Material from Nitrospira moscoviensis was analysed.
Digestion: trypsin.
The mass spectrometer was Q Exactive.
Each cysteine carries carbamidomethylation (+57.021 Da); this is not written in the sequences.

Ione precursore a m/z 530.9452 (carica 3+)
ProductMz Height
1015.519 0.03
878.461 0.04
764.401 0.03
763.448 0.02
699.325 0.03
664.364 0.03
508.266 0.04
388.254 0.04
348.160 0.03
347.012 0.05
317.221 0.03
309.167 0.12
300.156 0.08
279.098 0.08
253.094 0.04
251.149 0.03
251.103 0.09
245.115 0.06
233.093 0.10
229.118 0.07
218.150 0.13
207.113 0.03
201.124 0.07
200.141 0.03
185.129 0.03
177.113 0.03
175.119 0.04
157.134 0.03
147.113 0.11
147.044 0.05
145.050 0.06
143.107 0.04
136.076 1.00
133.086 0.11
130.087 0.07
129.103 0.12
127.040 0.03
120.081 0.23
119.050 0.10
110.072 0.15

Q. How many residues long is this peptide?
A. 14 amino acid residues.

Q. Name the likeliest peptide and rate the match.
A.
1. YDLALHDVFEAVAK 0.99

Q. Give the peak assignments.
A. 110.072 = immonium H | 120.081 = immonium F | 129.103 = y1-H2O | 130.087 = y1-NH3 | 136.076 = immonium Y | 147.113 = y1 | 157.134 = internal LA-CO | 185.129 = internal LA | 200.141 = y2-H2O | 201.124 = y2-NH3 | 218.150 = y2 | 229.118 = internal DL | 251.103 = a2 | 251.149 = internal LH | 253.094 = internal HD | 279.098 = b2 | 300.156 = internal DLA | 317.221 = y3 | 388.254 = y4 | 508.266 = y9 2+ | 664.364 = y6 | 763.448 = y7 | 878.461 = y8 | 1015.519 = y9

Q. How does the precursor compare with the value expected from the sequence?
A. The theoretical value, m/z 530.9436, yields a relative error of +3.0 ppm.